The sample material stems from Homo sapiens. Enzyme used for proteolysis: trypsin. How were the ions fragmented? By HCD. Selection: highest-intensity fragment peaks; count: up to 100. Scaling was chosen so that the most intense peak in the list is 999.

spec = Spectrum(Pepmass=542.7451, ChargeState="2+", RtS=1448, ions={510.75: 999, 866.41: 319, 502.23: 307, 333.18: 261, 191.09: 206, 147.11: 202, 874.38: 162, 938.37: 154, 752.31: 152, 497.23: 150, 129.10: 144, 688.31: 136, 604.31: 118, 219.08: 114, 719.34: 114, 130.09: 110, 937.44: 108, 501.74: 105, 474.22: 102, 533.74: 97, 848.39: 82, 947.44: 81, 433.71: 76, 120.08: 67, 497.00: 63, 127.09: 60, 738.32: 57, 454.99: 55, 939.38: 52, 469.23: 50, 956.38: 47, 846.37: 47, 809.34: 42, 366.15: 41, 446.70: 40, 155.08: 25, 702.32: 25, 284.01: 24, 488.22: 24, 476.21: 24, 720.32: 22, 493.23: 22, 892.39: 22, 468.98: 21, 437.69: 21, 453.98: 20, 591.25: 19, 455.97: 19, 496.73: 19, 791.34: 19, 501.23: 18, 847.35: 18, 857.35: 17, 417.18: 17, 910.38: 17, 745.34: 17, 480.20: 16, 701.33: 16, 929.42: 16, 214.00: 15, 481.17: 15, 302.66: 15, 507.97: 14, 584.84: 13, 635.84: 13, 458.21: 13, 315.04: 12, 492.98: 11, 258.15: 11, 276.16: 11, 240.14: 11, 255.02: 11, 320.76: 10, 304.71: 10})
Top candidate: M[Oxidation]AFDRDGEK
ID confidence: high
Chemical formula: C44H69N13O17S | Mass error: +9.3 ppm | Explained intensity: 70% | Backbone bonds with an ion: 7 of 8
Fragment matches: 120.08 (immonium F); 129.10 (y1-H2O); 130.09 (y1-NH3); 147.11 (y1); 155.08 (b2-CH4SO); 191.09 (a2); 219.08 (b2); 258.15 (y2-H2O); 276.16 (y2); 302.66 (y5++); 333.18 (y3); 366.15 (b3); 417.18 (b4-CH4SO); 433.71 (y7++); 469.23 (y8++); 481.17 (b4); 510.75 (precursor-CH4SO++); 533.74 (precursor-H2O++); 604.31 (y5); 688.31 (b6-CH4SO); 701.33 (y6-H2O); 702.32 (y6-NH3); 719.34 (y6); 752.31 (b6); 809.34 (b7); 848.39 (y7-H2O); 866.41 (y7); 874.38 (b8-CH4SO); 910.38 (a8); 937.44 (y8); 938.37 (b8)